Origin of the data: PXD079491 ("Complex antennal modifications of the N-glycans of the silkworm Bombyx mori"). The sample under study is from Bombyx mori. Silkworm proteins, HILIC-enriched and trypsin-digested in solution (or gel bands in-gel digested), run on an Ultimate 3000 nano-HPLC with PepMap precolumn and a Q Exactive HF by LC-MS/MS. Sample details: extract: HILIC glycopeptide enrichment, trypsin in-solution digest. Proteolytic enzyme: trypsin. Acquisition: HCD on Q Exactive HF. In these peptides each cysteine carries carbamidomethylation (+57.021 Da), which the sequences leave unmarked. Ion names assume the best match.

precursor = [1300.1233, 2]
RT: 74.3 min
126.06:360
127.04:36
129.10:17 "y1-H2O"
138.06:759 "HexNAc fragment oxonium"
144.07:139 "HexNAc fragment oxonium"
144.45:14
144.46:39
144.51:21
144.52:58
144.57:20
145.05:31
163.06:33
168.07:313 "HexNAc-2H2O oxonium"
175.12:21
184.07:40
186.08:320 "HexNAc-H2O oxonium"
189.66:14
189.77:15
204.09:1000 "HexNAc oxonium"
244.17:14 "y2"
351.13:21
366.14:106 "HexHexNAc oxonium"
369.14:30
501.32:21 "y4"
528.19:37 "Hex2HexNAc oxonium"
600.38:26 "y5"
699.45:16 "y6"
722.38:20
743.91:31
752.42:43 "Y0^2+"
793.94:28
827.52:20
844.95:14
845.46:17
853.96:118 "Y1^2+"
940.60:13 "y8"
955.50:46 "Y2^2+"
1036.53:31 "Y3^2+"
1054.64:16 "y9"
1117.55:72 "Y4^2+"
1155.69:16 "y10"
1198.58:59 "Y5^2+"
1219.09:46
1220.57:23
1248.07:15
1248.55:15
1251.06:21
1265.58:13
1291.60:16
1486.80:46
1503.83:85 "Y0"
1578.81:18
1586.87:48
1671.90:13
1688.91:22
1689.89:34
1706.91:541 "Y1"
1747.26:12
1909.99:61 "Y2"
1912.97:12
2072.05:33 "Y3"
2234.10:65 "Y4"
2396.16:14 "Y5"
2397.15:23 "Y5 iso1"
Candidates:
1) AN(HexNAc3Hex3)YTNLQVVTRPK (fairly confident)
Precursor error: +5.7 ppm
Share of listed intensity explained: 76%
Bond coverage: 7 of 12
Precursor neutral mass: 2598.232 Da
Order not fixed by the main ion series: A1-Y3, L6-Q7, T10-R11, P12-K13